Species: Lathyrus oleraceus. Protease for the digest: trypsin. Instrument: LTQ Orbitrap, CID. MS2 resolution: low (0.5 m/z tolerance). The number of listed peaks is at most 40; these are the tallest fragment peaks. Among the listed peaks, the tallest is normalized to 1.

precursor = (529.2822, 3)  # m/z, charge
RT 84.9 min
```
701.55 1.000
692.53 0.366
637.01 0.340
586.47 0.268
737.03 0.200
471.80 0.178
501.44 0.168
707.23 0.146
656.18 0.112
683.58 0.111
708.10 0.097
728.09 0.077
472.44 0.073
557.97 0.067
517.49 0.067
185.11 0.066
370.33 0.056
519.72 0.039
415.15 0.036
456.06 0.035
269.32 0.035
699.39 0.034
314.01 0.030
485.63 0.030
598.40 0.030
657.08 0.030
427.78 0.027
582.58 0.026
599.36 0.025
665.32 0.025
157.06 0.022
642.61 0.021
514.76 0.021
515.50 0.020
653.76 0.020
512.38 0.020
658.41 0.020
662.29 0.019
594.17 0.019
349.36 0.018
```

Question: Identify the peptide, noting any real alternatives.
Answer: LAETGIFDLGHAVSR [0.99]

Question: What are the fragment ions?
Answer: 185.11 is b2, 370.33 is y7²⁺, 427.78 is y8²⁺, 471.80 is b9-H2O²⁺, 501.44 is y9²⁺, 557.97 is y10²⁺, 586.47 is y11²⁺, 637.01 is y12²⁺, 692.53 is y13-H2O²⁺, 701.55 is y13²⁺, 737.03 is y14²⁺

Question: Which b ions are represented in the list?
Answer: b2.